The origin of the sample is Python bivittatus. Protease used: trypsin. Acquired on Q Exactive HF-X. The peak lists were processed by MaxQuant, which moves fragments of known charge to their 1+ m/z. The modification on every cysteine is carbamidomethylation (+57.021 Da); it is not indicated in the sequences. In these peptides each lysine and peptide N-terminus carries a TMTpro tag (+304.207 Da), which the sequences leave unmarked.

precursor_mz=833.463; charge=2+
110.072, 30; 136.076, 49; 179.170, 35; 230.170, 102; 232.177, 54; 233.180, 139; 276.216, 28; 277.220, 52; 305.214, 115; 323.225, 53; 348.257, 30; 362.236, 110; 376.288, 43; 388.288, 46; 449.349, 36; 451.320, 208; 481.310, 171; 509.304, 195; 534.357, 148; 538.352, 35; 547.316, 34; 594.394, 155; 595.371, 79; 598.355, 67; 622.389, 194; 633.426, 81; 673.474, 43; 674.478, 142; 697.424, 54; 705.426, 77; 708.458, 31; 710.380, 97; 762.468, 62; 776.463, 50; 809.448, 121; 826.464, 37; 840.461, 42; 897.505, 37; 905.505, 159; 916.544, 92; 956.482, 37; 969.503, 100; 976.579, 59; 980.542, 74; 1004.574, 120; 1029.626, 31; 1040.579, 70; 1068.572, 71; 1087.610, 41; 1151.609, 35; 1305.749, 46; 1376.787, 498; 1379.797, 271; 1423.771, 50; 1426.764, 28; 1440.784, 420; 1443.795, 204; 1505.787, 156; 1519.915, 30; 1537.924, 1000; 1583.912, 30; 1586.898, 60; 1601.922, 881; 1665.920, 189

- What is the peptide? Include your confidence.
  GFIM(+15.99)AEVM(+15.99)K - confident, 99%

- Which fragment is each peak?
  451.320,y1
509.304,b2
622.389,b3
1665.920,p
481.310,a2
905.505,b6-CH4SO
594.394,a3
534.357,y2-CH4SO
1004.574,b7-CH4SO
305.214,tag ion
362.236,b1
969.503,b6
633.426,y3-CH4SO
705.426,b4-CH4SO
980.542,y6-CH4SO
1068.572,b7
1040.579,a7
598.355,y2
762.468,y4-CH4SO
697.424,y3
776.463,b5-CH4SO
840.461,b5
826.464,y4
897.505,y5
1151.609,b8-CH4SO

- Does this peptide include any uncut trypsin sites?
  No, none.

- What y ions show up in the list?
  y1, y2, y3, y4 and y5.

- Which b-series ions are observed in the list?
  b1, b2, b3, b5, b6 and b7.

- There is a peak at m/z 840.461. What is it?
  The ion at m/z 840.461 is b5, corresponding to the first 5 residues (GFIMA), charge 1+.